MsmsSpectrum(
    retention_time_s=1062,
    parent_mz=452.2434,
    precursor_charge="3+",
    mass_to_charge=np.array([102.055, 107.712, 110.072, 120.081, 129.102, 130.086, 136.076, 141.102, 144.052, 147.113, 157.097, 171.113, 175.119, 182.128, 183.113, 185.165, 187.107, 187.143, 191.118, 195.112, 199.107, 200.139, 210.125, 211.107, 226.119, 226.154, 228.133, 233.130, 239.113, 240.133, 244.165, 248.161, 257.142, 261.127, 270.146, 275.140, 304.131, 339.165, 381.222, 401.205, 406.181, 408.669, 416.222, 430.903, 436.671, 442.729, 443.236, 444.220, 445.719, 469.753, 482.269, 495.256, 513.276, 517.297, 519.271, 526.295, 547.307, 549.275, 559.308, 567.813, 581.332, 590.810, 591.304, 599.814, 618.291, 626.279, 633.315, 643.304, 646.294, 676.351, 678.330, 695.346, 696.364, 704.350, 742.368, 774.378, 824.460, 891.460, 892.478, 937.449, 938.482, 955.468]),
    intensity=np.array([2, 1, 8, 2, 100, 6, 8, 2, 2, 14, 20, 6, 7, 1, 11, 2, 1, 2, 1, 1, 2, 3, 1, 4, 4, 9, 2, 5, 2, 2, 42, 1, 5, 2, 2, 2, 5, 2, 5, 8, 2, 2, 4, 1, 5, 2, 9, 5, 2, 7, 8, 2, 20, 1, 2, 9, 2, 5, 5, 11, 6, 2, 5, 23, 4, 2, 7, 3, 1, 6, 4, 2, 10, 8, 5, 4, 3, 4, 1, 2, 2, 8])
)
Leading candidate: GVM[Oxidation]LNKDVTHPK, 0.99
PTMs: oxidation on M3
Molecular formula: C58H99N17O18S
Monoisotopic mass: 1353.7075 Da
Error: +0.7 ppm
Explained intensity: 60%
Source protein: T-complex protein 1 subunit gamma (A0A7M6UMW5)
Protein's organism: Nasonia vitripennis
Order not fixed by the main ion series: G1-V2
Peak assignments:
110.07  Imm-H
129.10  a_2
130.09  y_1-NH3
147.11  y_1
157.10  b_2
191.12  y_3++
200.14  int. LN-CO
226.15  y_2-H2O
228.13  int. LN
233.13  int. M[Oxidation]L-CO
239.11  int. TH
240.13  b_3-CH4SO
244.17  y_2
261.13  int. M[Oxidation]L
304.13  b_3
381.22  y_3
469.75  y_8++
482.27  y_4
517.30  y_9-H2O++
526.30  y_9++
567.81  y_10-CH4SO++
581.33  y_5
590.81  y_10-H2O++
591.30  y_10-NH3++
599.81  y_10++
696.36  y_6
774.38  b_7
824.46  y_7

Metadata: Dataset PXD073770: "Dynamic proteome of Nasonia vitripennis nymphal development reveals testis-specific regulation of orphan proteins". Species of origin: Nasonia vitripennis. Proteins were proteolysed with trypsin. Instrument | Q Exactive HF.